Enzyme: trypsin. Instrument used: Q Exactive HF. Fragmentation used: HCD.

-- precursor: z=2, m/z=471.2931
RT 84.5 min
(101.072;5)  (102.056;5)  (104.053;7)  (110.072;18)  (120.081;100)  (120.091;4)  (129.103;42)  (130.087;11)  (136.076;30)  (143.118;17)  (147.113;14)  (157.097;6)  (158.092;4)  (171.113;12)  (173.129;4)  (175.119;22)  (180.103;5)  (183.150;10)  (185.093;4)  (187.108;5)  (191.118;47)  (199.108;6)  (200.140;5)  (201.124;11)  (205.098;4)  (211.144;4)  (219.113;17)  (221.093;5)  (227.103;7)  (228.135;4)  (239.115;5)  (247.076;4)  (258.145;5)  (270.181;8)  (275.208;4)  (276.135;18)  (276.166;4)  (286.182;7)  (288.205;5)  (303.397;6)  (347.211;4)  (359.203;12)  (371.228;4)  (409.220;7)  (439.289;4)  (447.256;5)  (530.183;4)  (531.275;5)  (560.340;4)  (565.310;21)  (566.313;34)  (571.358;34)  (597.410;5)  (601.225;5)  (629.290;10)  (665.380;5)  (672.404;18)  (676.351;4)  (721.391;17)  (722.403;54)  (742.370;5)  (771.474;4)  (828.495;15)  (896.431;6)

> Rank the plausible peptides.
1. LGVTPSVIR 99%

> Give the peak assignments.
143.118 a2, 158.092 y1-NH3, 171.113 b2, 175.119 y1, 270.181 b3, 286.182 y5^2, 288.205 y2, 371.228 b4, 571.358 y5, 672.404 y6, 771.474 y7, 828.495 y8

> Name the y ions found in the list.
y1, y2, y5, y6, y7 and y8.

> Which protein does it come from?
Tripeptidyl-peptidase 1 (TPP1, O14773), residues 198 to 206.